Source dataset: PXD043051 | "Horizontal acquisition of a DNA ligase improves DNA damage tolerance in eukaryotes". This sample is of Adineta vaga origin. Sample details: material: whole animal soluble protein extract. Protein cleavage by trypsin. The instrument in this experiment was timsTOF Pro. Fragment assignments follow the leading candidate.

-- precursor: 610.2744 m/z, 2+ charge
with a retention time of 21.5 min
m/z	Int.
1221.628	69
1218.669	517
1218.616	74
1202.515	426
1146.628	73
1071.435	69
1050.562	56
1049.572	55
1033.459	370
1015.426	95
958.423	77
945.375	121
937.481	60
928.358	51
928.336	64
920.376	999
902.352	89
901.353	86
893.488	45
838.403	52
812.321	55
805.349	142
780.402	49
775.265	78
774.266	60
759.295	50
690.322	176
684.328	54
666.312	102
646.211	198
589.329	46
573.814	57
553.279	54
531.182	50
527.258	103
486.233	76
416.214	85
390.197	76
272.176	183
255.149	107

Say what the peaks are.
390.20 -> y3, 527.26 -> y4, 690.32 -> y5, 805.35 -> y6, 920.38 -> y7, 1033.46 -> y8, 945.38 -> b7, 272.18 -> a2, 531.18 -> DDYH internal

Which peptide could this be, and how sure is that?
WIDDYHDQK (confident, 99%)

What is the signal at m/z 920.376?
m/z 920.376 represents y7, namely the last 7 residues (DDYHDQK), charge 1+.